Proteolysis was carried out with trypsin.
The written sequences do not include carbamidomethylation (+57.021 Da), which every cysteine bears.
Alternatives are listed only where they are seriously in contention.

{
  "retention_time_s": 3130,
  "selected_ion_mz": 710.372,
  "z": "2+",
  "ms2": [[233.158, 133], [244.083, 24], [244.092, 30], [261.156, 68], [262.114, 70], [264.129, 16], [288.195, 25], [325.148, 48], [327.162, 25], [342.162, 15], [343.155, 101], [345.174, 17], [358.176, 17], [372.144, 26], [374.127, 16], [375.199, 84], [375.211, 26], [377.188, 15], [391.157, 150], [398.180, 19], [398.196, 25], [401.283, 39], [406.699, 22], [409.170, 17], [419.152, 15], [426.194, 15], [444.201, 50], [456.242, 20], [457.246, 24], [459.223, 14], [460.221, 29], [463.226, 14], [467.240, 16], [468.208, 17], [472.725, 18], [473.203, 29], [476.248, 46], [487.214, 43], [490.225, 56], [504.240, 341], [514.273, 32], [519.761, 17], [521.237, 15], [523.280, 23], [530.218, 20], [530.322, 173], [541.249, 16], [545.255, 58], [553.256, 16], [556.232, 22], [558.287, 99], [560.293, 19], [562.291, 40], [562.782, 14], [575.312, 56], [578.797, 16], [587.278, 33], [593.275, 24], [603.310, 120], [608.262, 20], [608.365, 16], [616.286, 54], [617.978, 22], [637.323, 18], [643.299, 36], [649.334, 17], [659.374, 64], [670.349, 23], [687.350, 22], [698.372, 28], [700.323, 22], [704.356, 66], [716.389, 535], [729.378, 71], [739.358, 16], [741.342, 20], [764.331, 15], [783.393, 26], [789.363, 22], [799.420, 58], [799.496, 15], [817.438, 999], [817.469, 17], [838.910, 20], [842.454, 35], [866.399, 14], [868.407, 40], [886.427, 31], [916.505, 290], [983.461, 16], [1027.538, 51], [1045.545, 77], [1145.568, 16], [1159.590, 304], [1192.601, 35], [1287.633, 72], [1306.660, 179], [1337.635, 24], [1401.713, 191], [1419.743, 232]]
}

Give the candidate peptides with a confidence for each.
{"IFNEVTGEEILR": 0.99}

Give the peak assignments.
401.283 y3 +ILR
530.322 y4 +E
659.374 y5 +E
716.389 y6 +G
817.438 y7 +T
916.505 y8 +V
1045.545 y9 +E
523.280 y9++
1159.590 y10 +N
1306.660 y11 +F
261.156 b2 +IF
375.199 b3 +N
504.240 b4 +E
603.310 b5 +V
704.356 b6 +T
698.372 y6-H2O
799.420 y7-H2O
1027.538 y9-H2O
514.273 y9-H2O++
358.176 b3-NH3
487.214 b4-NH3
476.248 a4
575.312 a5
1419.743 p
244.092 internal-NE
391.157 internal-FNE
490.225 internal-FNEV

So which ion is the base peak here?
The signal at m/z 817.438 corresponds to y7, namely the last 7 residues (TGEEILR), charge 1+.

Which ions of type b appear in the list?
b2, b3, b4, b5 and b6.

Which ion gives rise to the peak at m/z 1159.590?
m/z 1159.590 represents y10, namely the last 10 residues (NEVTGEEILR), charge 1+.